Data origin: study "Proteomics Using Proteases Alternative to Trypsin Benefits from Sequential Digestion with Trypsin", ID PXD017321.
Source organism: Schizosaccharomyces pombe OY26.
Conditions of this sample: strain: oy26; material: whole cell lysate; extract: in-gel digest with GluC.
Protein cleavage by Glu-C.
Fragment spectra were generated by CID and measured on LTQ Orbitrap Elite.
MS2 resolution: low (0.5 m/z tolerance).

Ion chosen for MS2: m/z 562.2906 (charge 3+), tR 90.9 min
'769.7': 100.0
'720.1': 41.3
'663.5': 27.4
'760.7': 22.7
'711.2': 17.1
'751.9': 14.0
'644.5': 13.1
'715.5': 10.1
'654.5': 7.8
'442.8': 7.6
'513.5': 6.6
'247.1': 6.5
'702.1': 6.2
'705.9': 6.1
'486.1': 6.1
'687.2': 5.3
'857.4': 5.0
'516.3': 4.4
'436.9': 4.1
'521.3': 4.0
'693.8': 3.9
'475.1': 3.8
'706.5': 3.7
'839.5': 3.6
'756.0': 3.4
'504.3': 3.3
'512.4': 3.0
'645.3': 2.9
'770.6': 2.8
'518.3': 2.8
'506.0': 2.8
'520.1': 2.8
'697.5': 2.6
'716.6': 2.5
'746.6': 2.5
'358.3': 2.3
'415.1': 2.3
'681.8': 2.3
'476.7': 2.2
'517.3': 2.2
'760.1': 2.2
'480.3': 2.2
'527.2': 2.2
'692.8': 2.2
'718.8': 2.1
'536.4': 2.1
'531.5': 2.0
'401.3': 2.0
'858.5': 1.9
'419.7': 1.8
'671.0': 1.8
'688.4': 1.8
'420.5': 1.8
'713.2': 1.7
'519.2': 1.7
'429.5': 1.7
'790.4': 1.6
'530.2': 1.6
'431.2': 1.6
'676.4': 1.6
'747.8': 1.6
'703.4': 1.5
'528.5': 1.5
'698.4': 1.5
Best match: STM[Oxidation]TVGTYLAQRLVE (prob. 99%)
Theoretical neutral mass: 1683.8502 Da
Share of listed intensity explained: 62%
Bonds covered: 7 of 14
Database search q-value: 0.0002
Protein match: Probable pyruvate decarboxylase Pdc101 (pdc101, Q92345)
Position in protein: 7-21
Observed mass: 1683.850 Da
Order not shown by the fragments: S1-Y8
Peak annotations:
'769.7': 100.0 [b_14++]
'720.1': 41.3 [b_13++]
'663.5': 27.4 [b_12++]
'760.7': 22.7 [b_14-H2O++]
'711.2': 17.1 [b_13-H2O++]
'751.9': 14.0 [n/a]
'644.5': 13.1 [y_5]
'715.5': 10.1 [y_6]
'654.5': 7.8 [n/a]
'442.8': 7.6 [n/a]
'513.5': 6.6 [n/a]
'247.1': 6.5 [y_2]
'702.1': 6.2 [n/a]
'705.9': 6.1 [n/a]
'486.1': 6.1 [n/a]
'687.2': 5.3 [n/a]
'857.4': 5.0 [b_8]
'516.3': 4.4 [y_4]
'436.9': 4.1 [n/a]
'521.3': 4.0 [n/a]
'693.8': 3.9 [n/a]
'475.1': 3.8 [n/a]
'706.5': 3.7 [n/a]
'839.5': 3.6 [n/a]
'756.0': 3.4 [n/a]
'504.3': 3.3 [n/a]
'512.4': 3.0 [n/a]
'645.3': 2.9 [y_5 isotope]
'770.6': 2.8 [n/a]
'518.3': 2.8 [b_5-H2O]
'506.0': 2.8 [n/a]
'520.1': 2.8 [n/a]
'697.5': 2.6 [n/a]
'716.6': 2.5 [y_6 isotope]
'746.6': 2.5 [n/a]
'358.3': 2.3 [n/a]
'415.1': 2.3 [n/a]
'681.8': 2.3 [n/a]
'476.7': 2.2 [n/a]
'517.3': 2.2 [n/a]
'760.1': 2.2 [n/a]
'480.3': 2.2 [n/a]
'527.2': 2.2 [n/a]
'692.8': 2.2 [n/a]
'718.8': 2.1 [n/a]
'536.4': 2.1 [n/a]
'531.5': 2.0 [n/a]
'401.3': 2.0 [n/a]
'858.5': 1.9 [b_8 isotope]
'419.7': 1.8 [n/a]
'671.0': 1.8 [n/a]
'688.4': 1.8 [n/a]
'420.5': 1.8 [n/a]
'713.2': 1.7 [n/a]
'519.2': 1.7 [n/a]
'429.5': 1.7 [n/a]
'790.4': 1.6 [n/a]
'530.2': 1.6 [n/a]
'431.2': 1.6 [n/a]
'676.4': 1.6 [n/a]
'747.8': 1.6 [n/a]
'703.4': 1.5 [n/a]
'528.5': 1.5 [n/a]
'698.4': 1.5 [n/a]